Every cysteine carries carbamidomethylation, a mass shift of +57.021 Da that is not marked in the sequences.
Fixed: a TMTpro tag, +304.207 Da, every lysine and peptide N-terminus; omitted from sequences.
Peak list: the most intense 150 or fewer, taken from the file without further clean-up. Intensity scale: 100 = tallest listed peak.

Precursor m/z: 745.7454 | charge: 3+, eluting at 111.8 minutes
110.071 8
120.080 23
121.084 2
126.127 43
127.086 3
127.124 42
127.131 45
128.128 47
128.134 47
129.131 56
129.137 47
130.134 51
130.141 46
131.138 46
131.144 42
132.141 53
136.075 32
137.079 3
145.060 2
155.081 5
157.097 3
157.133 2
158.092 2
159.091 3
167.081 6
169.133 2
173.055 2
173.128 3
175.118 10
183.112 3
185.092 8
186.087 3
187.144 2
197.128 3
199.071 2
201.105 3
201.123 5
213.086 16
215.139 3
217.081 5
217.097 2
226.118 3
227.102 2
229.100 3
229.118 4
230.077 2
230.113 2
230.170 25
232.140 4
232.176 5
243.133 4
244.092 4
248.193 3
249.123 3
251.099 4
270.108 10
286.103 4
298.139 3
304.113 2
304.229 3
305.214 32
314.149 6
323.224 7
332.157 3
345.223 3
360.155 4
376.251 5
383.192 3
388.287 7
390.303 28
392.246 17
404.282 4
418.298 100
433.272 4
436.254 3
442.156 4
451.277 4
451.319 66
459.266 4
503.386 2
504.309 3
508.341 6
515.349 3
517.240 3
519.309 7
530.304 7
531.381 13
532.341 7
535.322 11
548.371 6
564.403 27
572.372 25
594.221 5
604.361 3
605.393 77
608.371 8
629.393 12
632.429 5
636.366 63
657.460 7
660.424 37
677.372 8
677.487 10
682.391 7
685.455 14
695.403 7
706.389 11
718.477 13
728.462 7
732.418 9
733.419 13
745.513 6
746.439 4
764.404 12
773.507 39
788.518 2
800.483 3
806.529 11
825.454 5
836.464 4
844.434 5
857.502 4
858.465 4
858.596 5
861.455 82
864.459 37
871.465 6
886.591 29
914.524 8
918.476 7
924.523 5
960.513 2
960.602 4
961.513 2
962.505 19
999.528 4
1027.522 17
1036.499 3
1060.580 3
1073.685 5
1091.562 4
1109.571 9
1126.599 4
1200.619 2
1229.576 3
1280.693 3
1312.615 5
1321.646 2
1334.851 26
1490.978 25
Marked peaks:
ion	m/z
immonium F	120.080
immonium F 13C	121.084
tag reporter	126.127
tag reporter	127.124
tag reporter	127.131
tag reporter	128.128
tag reporter	128.134
tag reporter	129.131
tag reporter	129.137
tag reporter	130.134
tag reporter	130.141
tag reporter	131.138
tag reporter	131.144
tag reporter	132.141
immonium Y	136.075
immonium Y 13C	137.079
internal SDT-H2O	286.103
internal SDT	304.113
tag ion	305.214
b1+	392.246
y1+	451.319
y2+	564.403
internal PMYSD	594.221
a3+	608.371
b3+	636.366
y3+	677.487
b4+	733.419
y4-H2O+	788.518
y4+	806.529
a5+	836.464
b5+	864.459
a6+	999.528
b6+	1027.522
b8+	1229.576
b9-H2O+	1312.615
Candidate: SPFPMYSDTVELIK
How sure: 99%
Modified residues: only the fixed ones
Chemical formula: C91[13C]14H165N17[15N]4O29S
Theoretical neutral mass: 2234.2154 Da
Intensity explained: 48%
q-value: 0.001
Protein match: AF4/FMR2 family member 4 (Aff4, Q9ESC8)
Residues: 962-975
Protein's organism: Mus musculus
Stretches of unproven order: P2-F3, S7-D8, T9-V10
Another precursor seems to contribute: LLELLPGK, charge 2, m/z 745.99; its peaks: y2+ 508.341, b2+ 531.381, y3+ 605.393, b3+ 660.424, y4+ 718.477, b4+ 773.507, b5+ 886.591, y6+ 960.602, y7+ 1073.685

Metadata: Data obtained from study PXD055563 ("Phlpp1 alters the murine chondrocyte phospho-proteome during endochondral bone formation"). Material from Mus musculus was analysed. Digestion enzyme: trypsin. Instrument = Orbitrap Fusion Lumos.